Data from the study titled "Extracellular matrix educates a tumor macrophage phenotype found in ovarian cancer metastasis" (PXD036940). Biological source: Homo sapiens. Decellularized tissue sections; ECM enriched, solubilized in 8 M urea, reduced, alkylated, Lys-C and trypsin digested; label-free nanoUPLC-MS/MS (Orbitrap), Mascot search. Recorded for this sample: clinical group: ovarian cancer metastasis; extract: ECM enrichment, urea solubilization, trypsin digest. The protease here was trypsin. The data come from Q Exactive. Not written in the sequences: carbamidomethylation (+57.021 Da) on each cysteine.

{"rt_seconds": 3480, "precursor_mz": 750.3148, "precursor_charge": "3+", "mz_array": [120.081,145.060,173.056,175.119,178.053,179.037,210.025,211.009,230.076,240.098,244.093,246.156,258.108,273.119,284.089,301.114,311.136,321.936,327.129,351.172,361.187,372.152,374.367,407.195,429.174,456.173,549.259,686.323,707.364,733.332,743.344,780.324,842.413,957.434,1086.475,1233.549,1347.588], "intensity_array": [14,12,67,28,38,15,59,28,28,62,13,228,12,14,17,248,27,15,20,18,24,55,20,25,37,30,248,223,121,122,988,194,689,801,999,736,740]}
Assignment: (carb)-EQAGGDATENFEDVGHSTDAR (prob. 90%)
Calculated monoisotopic mass: 2247.9265 Da | Error: -1.7 ppm | Protein: Cytochrome b5 (CYB5A, P00167) | Location: 53-73 | Taxon: Homo sapiens | Residues whose order the peaks leave open: G5-E9, S17-T18
Fragment annotation:
120.081,immonium F
145.060,a1
173.056,b1
175.119,y1
230.076,internal-GGD
244.093,internal-EN
246.156,y2
273.119,a2
284.089,b2-NH3
301.114,b2
361.187,y3
372.152,b3
429.174,b4
549.259,y5
686.323,y6
743.344,y7
842.413,y8
957.434,y9
1086.475,y10
1233.549,y11
1347.588,y12